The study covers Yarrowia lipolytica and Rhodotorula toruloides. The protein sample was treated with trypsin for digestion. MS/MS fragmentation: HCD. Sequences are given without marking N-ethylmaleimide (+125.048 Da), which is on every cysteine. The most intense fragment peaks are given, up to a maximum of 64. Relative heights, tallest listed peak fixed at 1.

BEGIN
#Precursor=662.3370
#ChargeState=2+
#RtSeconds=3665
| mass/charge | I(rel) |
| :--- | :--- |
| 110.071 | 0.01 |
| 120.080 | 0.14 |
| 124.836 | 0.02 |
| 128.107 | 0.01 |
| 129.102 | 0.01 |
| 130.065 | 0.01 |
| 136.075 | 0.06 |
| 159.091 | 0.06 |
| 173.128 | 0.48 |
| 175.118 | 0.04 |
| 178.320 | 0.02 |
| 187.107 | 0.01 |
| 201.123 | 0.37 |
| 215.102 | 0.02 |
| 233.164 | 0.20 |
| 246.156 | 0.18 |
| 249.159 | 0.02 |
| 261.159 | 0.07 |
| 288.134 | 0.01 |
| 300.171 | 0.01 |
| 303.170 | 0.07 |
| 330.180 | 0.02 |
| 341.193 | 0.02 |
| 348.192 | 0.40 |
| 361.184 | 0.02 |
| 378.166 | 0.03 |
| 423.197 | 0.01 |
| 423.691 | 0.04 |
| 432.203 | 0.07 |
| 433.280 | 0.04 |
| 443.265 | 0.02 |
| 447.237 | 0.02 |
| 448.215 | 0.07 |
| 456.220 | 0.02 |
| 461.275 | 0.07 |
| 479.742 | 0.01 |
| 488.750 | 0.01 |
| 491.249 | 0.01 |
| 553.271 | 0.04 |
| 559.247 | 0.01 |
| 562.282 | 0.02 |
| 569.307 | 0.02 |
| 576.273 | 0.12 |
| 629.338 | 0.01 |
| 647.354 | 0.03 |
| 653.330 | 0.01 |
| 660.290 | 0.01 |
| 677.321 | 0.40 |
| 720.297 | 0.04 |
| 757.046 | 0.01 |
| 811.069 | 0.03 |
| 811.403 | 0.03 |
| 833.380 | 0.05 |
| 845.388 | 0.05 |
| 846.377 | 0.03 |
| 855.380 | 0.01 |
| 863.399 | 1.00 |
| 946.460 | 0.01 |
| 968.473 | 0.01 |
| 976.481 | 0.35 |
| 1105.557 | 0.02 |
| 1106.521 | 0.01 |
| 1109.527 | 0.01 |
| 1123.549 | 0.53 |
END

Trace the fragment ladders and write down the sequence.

The precursor sits at m/z 662.3370 with charge 2+, so the neutral mass is 1322.659 Da.

The y ions, taken from the C-terminus, build up from water plus a proton (19.018):
y1 175.118: +156.100 = R
y2 246.156: +71.038 = A
y3 361.184: +115.028 = D
y4 448.215: +87.031 = S
y5 576.273: +128.058 = Q
y6 677.321: +101.048 = T
y7 863.399: +186.078 = W
y8 976.481: +113.082 = L/I
y9 1123.549: +147.068 = F
Gap between the last y ion and the whole peptide (MH+): 200.12 = a gap that may be L/I + S, or T + V (this step gives no order)

Reading the b ions from the N-terminus, with a proton (1.007) as the start:
b2 201.123: +200.116 = a gap that may be L/I + S, or T + V (this step gives no order)
b3 348.192: +147.069 = F
b4 461.275: +113.083 = L/I
b5 647.354: +186.079 = W

Combined: <200.116>FLWTQSDAR. These steps give only the mass of each gap. Mass does not tell L from I, so L stands for either.

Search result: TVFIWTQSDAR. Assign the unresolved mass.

TV weighs 200.116, for the gap of 200.116.
The peptide's calculated mass is 1322.662 Da.

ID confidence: 0.99
Annotated peaks:
- 863.399: y7+
- 1123.549: y9+
- 173.128: a2+
- 348.192: b3+
- 677.321: y6+
- 201.123: b2+
- 976.481: y8+
- 233.164: internal FI-CO
- 246.156: y2+
- 120.080: Imm-F
- 576.273: y5+
- 261.159: internal FI
- 448.215: y4+
- 432.203: y7++
- 461.275: b4+
- 159.091: Imm-W
- 845.388: y7-H2O+
- 553.271: y9-H2O++
- 423.691: y7-NH3++
- 433.280: a4+
- 175.118: y1+
- 846.377: y7-NH3+
- 647.354: b5+
- 562.282: y9++
- 361.184: y3+
- 330.180: b3-H2O+
- 443.265: b4-H2O+
- 447.237: internal FIW
- 946.460: b8-NH3+
- 300.171: internal IW
- 423.197: y7-H2O++
- 559.247: y5-NH3+
- 629.338: b5-H2O+
- 288.134: internal WT
- 653.330: prec-H2O++
- 660.290: y6-NH3+
- 479.742: y8-H2O++
- 488.750: y8++
- 1106.521: y9-NH3+